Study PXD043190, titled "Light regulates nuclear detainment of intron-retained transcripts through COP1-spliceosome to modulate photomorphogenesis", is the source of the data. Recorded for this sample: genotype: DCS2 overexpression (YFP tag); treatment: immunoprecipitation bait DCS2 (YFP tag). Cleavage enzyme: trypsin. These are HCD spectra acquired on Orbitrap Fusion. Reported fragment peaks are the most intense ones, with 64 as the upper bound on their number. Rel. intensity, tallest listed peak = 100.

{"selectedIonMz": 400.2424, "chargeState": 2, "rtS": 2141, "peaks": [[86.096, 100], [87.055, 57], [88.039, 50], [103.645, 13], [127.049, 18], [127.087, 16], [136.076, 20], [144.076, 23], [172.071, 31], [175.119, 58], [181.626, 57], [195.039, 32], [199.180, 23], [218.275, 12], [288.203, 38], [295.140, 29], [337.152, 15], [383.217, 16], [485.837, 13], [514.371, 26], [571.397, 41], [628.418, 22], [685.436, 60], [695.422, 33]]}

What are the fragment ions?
{"y1": 175.119, "y2": 288.203, "y4": 514.371, "y5": 571.397, "y6": 628.418, "y7": 685.436, "b2": 172.071, "a1": 87.055, "a2": 144.076, "L/I immonium": 86.096}

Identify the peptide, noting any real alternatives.
NGGGLLIR, probability 0.99